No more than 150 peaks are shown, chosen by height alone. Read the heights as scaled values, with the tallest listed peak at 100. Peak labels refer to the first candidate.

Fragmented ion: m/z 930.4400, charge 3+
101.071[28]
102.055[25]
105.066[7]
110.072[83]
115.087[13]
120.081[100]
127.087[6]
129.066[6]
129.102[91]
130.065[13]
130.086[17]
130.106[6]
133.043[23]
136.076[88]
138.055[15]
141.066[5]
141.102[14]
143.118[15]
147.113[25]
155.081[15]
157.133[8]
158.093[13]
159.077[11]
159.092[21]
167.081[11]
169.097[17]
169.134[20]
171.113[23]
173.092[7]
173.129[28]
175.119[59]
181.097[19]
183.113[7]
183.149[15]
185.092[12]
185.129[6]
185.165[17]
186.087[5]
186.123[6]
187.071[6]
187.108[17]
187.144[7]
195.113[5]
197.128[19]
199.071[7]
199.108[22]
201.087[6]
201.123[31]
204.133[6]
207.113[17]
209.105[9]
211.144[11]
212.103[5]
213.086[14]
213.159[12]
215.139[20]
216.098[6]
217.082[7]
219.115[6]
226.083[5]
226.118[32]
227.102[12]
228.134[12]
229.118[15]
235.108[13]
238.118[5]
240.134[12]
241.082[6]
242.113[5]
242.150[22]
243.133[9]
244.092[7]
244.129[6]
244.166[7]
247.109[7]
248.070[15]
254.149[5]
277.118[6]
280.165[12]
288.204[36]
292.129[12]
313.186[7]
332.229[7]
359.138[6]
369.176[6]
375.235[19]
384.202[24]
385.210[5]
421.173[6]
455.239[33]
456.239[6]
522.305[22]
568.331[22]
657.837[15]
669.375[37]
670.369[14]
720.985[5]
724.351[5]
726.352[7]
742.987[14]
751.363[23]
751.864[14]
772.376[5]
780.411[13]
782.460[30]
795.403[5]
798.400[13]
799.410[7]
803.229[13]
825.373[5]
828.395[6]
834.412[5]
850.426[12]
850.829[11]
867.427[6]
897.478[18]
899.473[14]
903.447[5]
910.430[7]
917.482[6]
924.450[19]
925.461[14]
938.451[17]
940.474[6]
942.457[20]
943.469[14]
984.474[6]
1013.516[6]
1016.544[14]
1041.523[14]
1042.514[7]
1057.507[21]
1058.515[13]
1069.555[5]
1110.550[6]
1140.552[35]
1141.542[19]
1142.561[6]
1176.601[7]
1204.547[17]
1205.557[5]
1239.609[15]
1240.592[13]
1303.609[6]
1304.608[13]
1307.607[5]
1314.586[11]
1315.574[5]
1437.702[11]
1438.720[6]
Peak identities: 175.119: y1+; 288.204: y2+; 375.235: y3+; 522.305: y4+; 782.460: y6+; 897.478: y7+; 1057.507: y8+; 1204.547: y9+; 1303.609: y10+; 751.363: y12++; 384.202: b3+; 455.239: b4+; 568.331: b5+; 669.375: b6+; 798.400: b7+; 942.457: b9+; 1041.523: b10+; 158.093: y1-NH3+; 1140.552: y9-CH4SO+; 219.115: b4-H2O++; 780.411: b7-H2O+; 867.427: b8-H2O+; 1110.550: b11-H2O+; 924.450: parent-H2O+++; 226.118: internal-SGV-H2O; 244.129: internal-SGV; 359.138: internal-C(+57.02)PT; 102.055: immonium E; 110.072: immonium H; 120.081: immonium F; 133.043: immonium C(cam); 456.239: b4+ isotope; 751.864: y12++ isotope; 799.410: b7+ isotope; 943.469: b9+ isotope; 1058.515: y8+ isotope; 1205.557: y9+ isotope
Ranked matches:
#1 VFHAITESGVSC(+57.02)PTVM(+15.99)C(+57.02)DIFFSLR (almost certain)
Modifications: carbamidomethylation on C12, oxidation on M16 and carbamidomethylation on C17; Formula: C123H189N31O37S3; Theoretical neutral mass: 2788.3023 Da; Intensity explained: 38%; Bonds covered: 17 of 23; Source protein: Ras GTPase-activating protein 3 (RASA3, Q14644); Residues: 437-460; Residues the ladder does not order: V1-H3, S8-G9, S11-C12, P13-T14, I19-F20

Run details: The sample derives from Homo sapiens. Experimental condition: material: peripheral blood mononuclear cells; treatment: inflammatory stimulation plus dexamethasone; extract: cytoplasmic proteins. The proteins had been digested by trypsin. Note that fragmentation was by HCD.